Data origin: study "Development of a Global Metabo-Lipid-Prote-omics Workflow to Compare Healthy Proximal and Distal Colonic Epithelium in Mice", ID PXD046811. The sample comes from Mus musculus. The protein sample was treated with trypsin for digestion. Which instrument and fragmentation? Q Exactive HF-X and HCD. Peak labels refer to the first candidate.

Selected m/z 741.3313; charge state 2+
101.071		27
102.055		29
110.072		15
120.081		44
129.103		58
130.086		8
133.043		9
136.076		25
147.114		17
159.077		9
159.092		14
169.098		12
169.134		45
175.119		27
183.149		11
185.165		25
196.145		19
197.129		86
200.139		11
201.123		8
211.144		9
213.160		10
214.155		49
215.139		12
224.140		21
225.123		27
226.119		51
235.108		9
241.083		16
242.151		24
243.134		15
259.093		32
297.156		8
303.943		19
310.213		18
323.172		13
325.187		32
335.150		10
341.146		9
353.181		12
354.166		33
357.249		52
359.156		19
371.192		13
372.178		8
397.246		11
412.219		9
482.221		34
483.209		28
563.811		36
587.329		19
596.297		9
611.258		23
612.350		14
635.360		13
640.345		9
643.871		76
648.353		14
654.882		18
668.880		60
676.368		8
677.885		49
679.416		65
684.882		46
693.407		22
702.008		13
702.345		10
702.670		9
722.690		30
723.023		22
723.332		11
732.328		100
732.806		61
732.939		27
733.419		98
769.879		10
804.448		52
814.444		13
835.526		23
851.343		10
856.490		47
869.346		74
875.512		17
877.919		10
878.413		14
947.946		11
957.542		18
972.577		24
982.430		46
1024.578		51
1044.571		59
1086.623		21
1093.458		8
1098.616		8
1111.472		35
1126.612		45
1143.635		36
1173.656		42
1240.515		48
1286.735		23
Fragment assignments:
y1: 175.12
y2: 335.15
y3: 482.22
y4: 611.26
y6: 869.35
y7: 982.43
y8: 1111.47
y9: 1240.52
b2: 242.15
b3: 371.19
y6-H2O: 851.34
y8-H2O: 1093.46
b2-H2O: 224.14
b2-NH3: 225.12
b3-H2O: 353.18
b3-NH3: 354.17
b4-NH3: 483.21
b5-NH3: 596.30
a1: 101.07
a2: 214.16
precursor-H2O^2: 732.33
internal-LEE: 372.18
imm. E: 102.06
imm. F: 120.08
imm. C(cam): 133.04
Proposed peptide: QLEELEEEFC(cam)R 99%
Mods: carbamidomethylation on C10
Molecular formula: C62H96N16O24S
Calculated mass: 1480.6504 Da
Matched intensity: 28%
Protein: Rho guanine nucleotide exchange factor 1 (Arhgef1, Q61210)
Position in protein: 882-892
Neutral mass: 1480.648 Da
Residues the ladder does not order: Q1-L2